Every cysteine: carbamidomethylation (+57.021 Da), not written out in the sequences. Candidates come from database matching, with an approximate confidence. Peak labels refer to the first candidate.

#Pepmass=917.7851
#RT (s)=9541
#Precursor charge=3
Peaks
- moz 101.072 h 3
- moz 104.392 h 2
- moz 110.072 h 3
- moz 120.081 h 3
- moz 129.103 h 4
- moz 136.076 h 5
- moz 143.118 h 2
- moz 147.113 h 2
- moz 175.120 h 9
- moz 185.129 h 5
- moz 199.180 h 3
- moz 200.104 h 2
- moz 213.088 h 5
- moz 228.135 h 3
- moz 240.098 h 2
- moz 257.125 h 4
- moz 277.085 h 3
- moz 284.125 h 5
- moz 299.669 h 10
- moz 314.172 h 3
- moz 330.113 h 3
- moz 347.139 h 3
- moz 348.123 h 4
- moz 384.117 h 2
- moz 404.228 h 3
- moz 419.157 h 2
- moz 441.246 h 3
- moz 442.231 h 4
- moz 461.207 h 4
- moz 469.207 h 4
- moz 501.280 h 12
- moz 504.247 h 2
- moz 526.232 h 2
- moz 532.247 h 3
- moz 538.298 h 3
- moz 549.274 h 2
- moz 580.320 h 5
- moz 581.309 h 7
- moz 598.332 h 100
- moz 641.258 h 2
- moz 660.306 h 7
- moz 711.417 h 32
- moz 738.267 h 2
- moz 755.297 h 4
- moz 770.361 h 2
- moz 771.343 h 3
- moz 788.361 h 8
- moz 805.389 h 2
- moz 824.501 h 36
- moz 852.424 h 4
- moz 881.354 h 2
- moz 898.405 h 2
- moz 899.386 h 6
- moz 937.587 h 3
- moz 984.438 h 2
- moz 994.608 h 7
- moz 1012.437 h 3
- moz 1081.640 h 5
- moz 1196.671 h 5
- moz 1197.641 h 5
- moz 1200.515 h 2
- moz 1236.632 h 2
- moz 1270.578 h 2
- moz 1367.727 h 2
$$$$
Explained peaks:
  101.072 Imm-Q
  175.120 y1+
  185.129 b2+
  200.104 int(AQ)
  213.088 int(PD)
  257.125 int(QQ)
  277.085 int(EM(+15.99))
  284.125 int(PDA)
  299.669 y6++
  314.172 b3+
  330.113 int(AEM(+15.99)-H2O)
  347.139 int(M(+15.99)AQ)
  348.123 int(AEM(+15.99))
  404.228 y4+
  461.207 b4+
  469.207 int(QQPD)
  501.280 y5+
  504.247 a5+
  532.247 b5+
  580.320 y6-H2O+
  581.309 y6-NH3+
  598.332 y6+
  660.306 b6+
  711.417 y7+
  771.343 b7-NH3+
  788.361 b7+
  824.501 y8+
  852.424 b8-CH4SO+
  898.405 b8-H2O+
  937.587 y9+
  994.608 y10+
  1081.640 y11+
  1196.671 y12+
  1270.578 b12+
  1367.727 y14+
Proposed peptide: LAEM(+15.99)AQQQPDAANGNDSGIILPPGATR
Posterior probability: 99%
Formula: C114H187N35O42S
Calculated monoisotopic mass: 2750.3294 Da
Matched intensity: 79%
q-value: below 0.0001
Residues the ladder does not order: L1-A2, Q8-A12, G14-N15, G24-T26

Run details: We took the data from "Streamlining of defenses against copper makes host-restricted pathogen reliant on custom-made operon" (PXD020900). Derived from Bordetella bronchiseptica. Recorded for this sample: material: cells; medium: Stainer-Scholte medium. Digest: trypsin. Data were collected on Q Exactive.